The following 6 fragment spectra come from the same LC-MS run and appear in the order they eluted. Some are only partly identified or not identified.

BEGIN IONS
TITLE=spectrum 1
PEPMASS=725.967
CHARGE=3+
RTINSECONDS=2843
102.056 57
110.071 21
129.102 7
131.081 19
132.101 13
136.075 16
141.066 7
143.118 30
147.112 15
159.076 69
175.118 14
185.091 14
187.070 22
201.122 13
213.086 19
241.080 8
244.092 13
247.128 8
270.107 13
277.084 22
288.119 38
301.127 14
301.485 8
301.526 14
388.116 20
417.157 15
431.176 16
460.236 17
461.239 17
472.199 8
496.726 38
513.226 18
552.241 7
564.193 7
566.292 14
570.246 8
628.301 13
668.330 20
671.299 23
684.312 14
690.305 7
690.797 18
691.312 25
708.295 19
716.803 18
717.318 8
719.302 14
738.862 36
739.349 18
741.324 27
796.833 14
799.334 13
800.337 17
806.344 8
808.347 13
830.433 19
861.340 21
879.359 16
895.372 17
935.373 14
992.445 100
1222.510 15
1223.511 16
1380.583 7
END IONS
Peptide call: TGEEM(ox)ETGTTEPSHTGHEDL selected as M+2
Confidence: 0.99
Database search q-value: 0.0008 | Source protein: Cysteine rich with EGF like domains 2 (CRELD2, A0A8V0Y1R9) | Measured neutral mass: 2174.879 Da (M+2 peak) | Residues whose order the peaks leave open: T1-G2, G8-T9, T10-E11, H17-E18
What each peak is: {"y9": 992.445, "b2": 159.076, "immonium E": 102.056, "b3": 288.119, "y9^2": 496.726, "y14^2": 741.324, "y6": 671.299, "internal EM(ox)": 277.084, "internal GE": 187.070, "immonium H": 110.071, "a2": 131.081, "y13^2": 690.797, "y4": 513.226, "y8": 895.372, "y11 iso1": 1223.511, "y16^2": 879.359, "y11": 1222.510, "b4": 417.157, "p-18^3": 719.302, "internal PS": 185.091, "y15-18^2": 796.833, "b3-18": 270.107, "y1": 132.101, "y7": 808.347, "y5": 570.246, "y2": 247.128, "b5": 564.193, "y13": 1380.583, "y5-18": 552.241, "b2-18": 141.066}

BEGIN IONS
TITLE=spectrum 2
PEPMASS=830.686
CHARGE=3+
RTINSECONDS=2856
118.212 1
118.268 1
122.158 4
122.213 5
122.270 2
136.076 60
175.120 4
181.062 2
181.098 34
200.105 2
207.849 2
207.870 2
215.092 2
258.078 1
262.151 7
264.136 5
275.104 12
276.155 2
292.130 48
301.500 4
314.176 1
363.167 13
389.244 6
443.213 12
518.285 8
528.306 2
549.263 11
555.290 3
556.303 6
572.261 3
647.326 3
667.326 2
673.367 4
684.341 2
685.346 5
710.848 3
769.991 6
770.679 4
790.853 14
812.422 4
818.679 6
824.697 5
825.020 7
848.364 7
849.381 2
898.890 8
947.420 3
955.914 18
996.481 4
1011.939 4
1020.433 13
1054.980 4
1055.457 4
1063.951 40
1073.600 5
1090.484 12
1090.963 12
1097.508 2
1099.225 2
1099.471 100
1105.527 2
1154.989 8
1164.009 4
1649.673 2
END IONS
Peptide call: YQASENTDC(cam)SSRPISEDASESR selected as M+1
Confidence: 0.99
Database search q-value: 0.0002 | Source protein: Midasin (MDN1, A0A8V0XG49) | Measured neutral mass: 2489.036 Da (M+1 peak) | Residues whose order the peaks leave open: Y1-Q2, C9-S10, S11-D17, A18-E20
What each peak is: {"y20^2": 1099.471, "immonium Y": 136.076, "b2": 292.130, "y19^2": 1063.951, "y17^2": 955.914, "y14^2": 790.853, "b3": 363.167, "y18^2": 1020.433, "b2-17": 275.104, "y20-17^2": 1090.963, "y5": 549.263, "y16^2": 898.890, "y21-17^2": 1154.989, "y2": 262.151, "y15^2": 848.364, "a2": 264.136, "y1": 175.120, "y12^2": 667.326, "internal QA": 200.105}

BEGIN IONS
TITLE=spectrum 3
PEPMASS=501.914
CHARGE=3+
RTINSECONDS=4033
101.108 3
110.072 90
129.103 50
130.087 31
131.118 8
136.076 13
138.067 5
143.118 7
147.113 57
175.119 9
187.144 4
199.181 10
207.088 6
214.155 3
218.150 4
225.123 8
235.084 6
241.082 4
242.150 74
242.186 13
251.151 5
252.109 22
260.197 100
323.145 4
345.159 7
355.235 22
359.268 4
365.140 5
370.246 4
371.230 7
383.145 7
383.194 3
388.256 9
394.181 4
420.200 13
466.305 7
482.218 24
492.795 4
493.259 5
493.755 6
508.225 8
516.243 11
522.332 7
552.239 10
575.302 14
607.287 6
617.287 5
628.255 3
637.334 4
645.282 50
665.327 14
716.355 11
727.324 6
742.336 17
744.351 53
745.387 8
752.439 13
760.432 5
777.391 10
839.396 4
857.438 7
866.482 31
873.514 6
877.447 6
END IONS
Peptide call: HLN(deam)GELPPEPEDR
Confidence: 0.80
Runners-up: HLNGELPPEPEDR selected as M+1 0.10
The 1 Da shift has two readings: isotope or deamidation.
Source protein: Methionine aminopeptidase 2 (METAP2, A0A8V0YJE7) | Measured neutral mass: 1502.720 Da
What each peak is (best match): {"immonium H": 110.072, "y5": 645.282, "y6": 742.336, "b6": 665.327, "y7^2": 420.200, "y4": 516.243, "b5": 552.239, "y1": 175.119, "b2": 251.151, "y5^2": 323.145, "a6": 637.334, "y7": 839.396, "y5-17": 628.255}

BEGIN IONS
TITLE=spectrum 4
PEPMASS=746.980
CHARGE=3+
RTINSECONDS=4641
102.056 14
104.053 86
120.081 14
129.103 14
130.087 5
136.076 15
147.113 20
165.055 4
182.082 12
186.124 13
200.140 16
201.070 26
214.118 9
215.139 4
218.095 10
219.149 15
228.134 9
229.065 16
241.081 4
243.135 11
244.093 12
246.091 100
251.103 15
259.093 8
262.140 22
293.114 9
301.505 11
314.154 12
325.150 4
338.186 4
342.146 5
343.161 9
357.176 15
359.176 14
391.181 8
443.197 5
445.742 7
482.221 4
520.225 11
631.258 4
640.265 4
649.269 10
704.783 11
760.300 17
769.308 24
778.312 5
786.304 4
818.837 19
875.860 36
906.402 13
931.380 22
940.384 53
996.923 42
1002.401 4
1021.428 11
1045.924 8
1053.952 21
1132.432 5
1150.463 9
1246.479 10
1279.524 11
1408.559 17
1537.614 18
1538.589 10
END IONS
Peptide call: MNIENVEEEEDKEEEEDK selected as M+1
Confidence: 0.99
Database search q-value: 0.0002 | Source protein: NOP14 nucleolar protein (NOP14, A0A8V0Z2J9) | Measured neutral mass: 2237.918 Da (M+1 peak) | Residues whose order the peaks leave open: none
What each peak is: {"b2": 246.091, "immonium M": 104.053, "y15^2": 940.384, "y16^2": 996.923, "y14^2": 875.860, "y12^2": 769.308, "y15-18^2": 931.380, "y2": 262.140, "y17^2": 1053.952, "y1": 147.113, "y13^2": 818.837, "y12": 1537.614, "y11": 1408.559, "y6-18": 760.300, "b2-17": 229.065, "internal NI-28": 200.140, "internal NIE": 357.176, "y1-18": 129.103, "immonium E": 102.056, "b3": 359.176, "y7": 906.402, "internal NV-28": 186.124, "internal EN": 244.093, "internal IE": 243.135, "y10": 1279.524, "y8": 1021.428, "y4": 520.225, "y11^2": 704.783, "y5": 649.269, "a2": 218.095, "y9": 1150.463, "internal ENV": 343.161, "internal NV": 214.118, "internal NI": 228.134, "internal EE": 259.093, "y3": 391.181, "y6": 778.312, "b3-17": 342.146, "y1-17": 130.087, "internal ENV-18": 325.150, "internal EE-18": 241.081, "internal IE-28": 215.139, "y10^2": 640.265, "y5-18": 631.258}

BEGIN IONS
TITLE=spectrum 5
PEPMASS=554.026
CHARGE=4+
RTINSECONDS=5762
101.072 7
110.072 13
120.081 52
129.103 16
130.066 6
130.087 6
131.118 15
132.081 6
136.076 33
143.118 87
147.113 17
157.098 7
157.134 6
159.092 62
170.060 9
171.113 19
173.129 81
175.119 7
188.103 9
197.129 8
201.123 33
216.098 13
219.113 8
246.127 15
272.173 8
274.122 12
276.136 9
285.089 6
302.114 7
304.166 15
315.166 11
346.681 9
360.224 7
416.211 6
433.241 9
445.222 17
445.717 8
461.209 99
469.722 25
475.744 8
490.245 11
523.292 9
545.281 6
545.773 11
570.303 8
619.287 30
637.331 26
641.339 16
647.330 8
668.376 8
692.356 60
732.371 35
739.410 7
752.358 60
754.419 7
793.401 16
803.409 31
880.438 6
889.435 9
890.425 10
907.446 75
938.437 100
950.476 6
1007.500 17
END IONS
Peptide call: (cam)-LC(cam)LTLHNNEGSYLAHTQGK
Confidence: 0.20
Runners-up: LC(cam)LTLH(cam)NNEGSYLAHTQGK 0.15; anything else 0.65
The site of the modification is ambiguous.
Measured neutral mass: 2212.075 Da
What each peak is (best match): {"a1": 143.118, "immonium Y": 136.076, "b1": 171.113, "y1": 147.113, "y6": 641.339, "y1-18": 129.103, "immonium H": 110.072, "y3-17": 315.166, "y4": 433.241, "y5": 570.303, "y7": 754.419, "immonium Q": 101.072, "y1-17": 130.087, "b4": 545.281, "y4-17": 416.211}

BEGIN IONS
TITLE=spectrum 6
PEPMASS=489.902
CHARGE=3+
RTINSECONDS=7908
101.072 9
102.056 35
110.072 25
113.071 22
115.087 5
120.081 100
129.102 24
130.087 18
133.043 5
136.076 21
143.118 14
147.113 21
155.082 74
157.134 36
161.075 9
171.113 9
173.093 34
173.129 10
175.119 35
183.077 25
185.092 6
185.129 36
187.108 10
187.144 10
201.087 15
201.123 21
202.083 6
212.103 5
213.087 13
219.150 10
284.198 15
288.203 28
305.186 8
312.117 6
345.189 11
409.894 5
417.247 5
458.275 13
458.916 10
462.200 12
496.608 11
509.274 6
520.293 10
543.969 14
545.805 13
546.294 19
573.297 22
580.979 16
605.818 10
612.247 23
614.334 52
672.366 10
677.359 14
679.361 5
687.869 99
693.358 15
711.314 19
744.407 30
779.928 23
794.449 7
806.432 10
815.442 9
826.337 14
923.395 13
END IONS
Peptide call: LAVFNPDVC(cam)W(kyn)DK
Confidence: 0.90
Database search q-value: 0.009 | Source protein: Cytochrome c oxidase subunit NDUFA4 (NDUFA4, R4GGZ2) | Measured neutral mass: 1466.684 Da | Residues whose order the peaks leave open: L1-A2, F4-N5, C9-D11
What each peak is: {"immonium F": 120.081, "a2": 157.134, "b2": 185.129, "y1-18": 129.102, "y4": 612.247, "y1": 147.113, "y5": 711.314, "y1-17": 130.087, "b3": 284.198, "y6": 826.337, "y7": 923.395, "y7^2": 462.200, "immonium C(cam)": 133.043}

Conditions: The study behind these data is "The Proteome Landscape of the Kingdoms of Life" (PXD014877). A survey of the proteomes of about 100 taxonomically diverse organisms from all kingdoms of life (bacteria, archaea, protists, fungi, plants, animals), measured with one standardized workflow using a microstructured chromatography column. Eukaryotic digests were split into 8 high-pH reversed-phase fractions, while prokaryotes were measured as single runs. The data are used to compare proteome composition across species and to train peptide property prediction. Sample conditions: organism: Gallus gallus; fraction: high-pH fraction 7. Protease: trypsin. The measurements used Q Exactive as the mass spectrometer and HCD for fragmentation.